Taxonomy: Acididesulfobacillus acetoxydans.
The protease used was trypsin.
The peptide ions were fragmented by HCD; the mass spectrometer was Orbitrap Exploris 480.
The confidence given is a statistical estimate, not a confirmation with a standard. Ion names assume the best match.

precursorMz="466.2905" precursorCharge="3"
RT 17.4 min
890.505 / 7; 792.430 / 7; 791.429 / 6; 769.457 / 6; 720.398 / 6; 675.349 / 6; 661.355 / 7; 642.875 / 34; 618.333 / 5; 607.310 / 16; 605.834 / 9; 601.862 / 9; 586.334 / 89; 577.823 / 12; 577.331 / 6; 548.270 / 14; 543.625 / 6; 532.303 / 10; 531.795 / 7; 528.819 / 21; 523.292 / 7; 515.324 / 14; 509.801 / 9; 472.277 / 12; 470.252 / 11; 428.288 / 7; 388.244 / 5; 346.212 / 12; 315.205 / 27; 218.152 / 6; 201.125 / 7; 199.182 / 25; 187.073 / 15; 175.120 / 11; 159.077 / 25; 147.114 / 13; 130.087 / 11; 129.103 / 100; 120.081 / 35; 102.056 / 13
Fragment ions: 147.114 -> y1; 218.152 -> y2; 315.205 -> y3; 428.288 -> y4; 515.324 -> y5; 769.457 -> b7; 129.103 -> y1-18; 130.087 -> y1-17; 201.125 -> y2-17
Best candidate: AKDKVLNISIPAK - high
Modified residues: none; Chemical formula: C63H113N17O18; Share of listed intensity explained: 30%; Backbone bonds with an ion: 6 of 12; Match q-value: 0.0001; Protein match: Glycoside hydrolase superfamily (DEACI_0510, A0A8S0XAI4); Location: 196-208; Measured neutral mass: 1395.850 Da; Residues the ladder does not order: A1-N7
Another precursor seems to contribute: DAFGTLAIHGTHR [z=3] - 175.120 -> y1; 187.073 -> b2; 470.252 -> y4; 607.310 -> y5; 720.398 -> y6; 791.429 -> y7